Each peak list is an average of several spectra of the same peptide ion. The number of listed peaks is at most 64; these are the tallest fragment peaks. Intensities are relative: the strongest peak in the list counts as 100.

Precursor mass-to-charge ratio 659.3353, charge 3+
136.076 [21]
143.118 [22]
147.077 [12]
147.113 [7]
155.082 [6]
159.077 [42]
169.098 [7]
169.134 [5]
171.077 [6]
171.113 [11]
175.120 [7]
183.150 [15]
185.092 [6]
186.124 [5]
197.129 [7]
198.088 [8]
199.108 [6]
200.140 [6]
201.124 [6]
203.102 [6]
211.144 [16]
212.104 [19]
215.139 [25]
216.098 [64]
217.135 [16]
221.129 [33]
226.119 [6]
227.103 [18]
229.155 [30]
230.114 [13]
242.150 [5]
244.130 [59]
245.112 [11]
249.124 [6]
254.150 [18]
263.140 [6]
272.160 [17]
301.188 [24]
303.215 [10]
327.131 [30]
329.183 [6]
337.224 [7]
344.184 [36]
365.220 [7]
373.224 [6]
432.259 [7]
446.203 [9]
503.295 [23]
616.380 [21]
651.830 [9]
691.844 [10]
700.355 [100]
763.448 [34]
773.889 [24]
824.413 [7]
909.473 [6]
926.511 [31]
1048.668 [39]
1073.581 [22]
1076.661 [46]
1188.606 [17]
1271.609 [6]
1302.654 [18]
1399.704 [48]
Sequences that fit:
1) SAGLTFPNDFYFLAERK, 0.99
Modifications: none
Monoisotopic mass: 1974.9840 Da
Marked peaks: 136.076 (Y immonium), 143.118 (GL-CO internal), 147.113 (y1), 159.077 (b2), 171.113 (GL internal), 197.129 (LT-H2O internal), 198.088 (b3-H2O), 212.104 (PN internal), 215.139 (LT internal), 216.098 (b3), 221.129 (TF-CO internal), 242.150 (AGL internal), 249.124 (TF internal), 254.150 (GLT-H2O internal), 272.160 (GLT internal), 301.188 (a4), 303.215 (y2), 327.131 (PND internal), 329.183 (b4), 373.224 (y6-H2O++), 432.259 (y3), 503.295 (y4), 616.380 (y5), 651.830 (y10++), 691.844 (y11-NH3++), 700.355 (y11++), 763.448 (y6), 773.889 (y12++), 824.413 (y13++), 909.473 (y15++), 926.511 (y7), 1073.581 (y8), 1188.606 (y9), 1302.654 (y10), 1399.704 (y11)

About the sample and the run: organism=Escherichia coli. For these spectra the fragmentation method was HCD.